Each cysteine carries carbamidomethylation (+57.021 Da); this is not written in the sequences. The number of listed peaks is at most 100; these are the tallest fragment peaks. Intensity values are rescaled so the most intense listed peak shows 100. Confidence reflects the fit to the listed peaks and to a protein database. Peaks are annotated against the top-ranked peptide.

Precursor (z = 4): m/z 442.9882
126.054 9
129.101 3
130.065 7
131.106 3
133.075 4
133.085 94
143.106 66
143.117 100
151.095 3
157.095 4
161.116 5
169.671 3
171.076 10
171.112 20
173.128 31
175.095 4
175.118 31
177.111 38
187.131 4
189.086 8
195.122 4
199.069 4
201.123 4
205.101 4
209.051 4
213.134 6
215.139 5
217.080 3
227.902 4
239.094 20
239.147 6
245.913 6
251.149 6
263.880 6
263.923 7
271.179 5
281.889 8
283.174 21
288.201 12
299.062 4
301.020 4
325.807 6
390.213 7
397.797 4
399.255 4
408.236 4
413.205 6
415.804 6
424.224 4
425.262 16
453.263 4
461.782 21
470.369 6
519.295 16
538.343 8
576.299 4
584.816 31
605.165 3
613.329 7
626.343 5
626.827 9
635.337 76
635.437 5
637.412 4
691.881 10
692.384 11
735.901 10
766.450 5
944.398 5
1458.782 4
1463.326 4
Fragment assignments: {"y1+": 175.118, "y2+": 288.201, "y3+": 425.262, "y3++": 213.134, "y4+": 538.343, "y5+": 637.412, "y6+": 766.450, "y7++": 461.782, "y8++": 519.295, "y9++": 584.816, "y9+++": 390.213, "y10++": 635.337, "y11++": 691.881, "b2+": 171.112, "y2-NH3+": 271.179, "y3-NH3+": 408.236, "y7-NH3++": 453.263, "y9-NH3++": 576.299, "y10-NH3++": 626.827, "a2+": 143.117, "int. SL-CO": 173.128, "int. ES-CO": 189.086, "int. ES-H2O": 199.069, "int. SL": 201.123, "int. LT": 215.139, "int. ES": 217.080, "int. LH": 251.149, "y11++ 13C": 692.384}
Rank 1: GLESLTMDREVLHLR (confidence 0.99)
PTMs: none | Precursor error: -3.6 ppm | Intensity explained: 52% | Bonds covered: 12 of 14 | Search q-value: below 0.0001 | Organism: Nitrospira moscoviensis | Order not fixed by the main ion series: G1-L2, E3-S4

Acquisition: The sample is from Nitrospira moscoviensis. Conditions of this sample: run type: fraction series; strain: M-1; genome: NZ_CP011801.1; material: cells; medium: NOB mineral salts medium with nitrite; setting: membrane bioreactor, steady state; extract: soluble protein fraction, high pH reversed-phase fractionated; fraction: high pH fraction 6. The peptides result from digestion with trypsin. For these measurements the instrument was Q Exactive.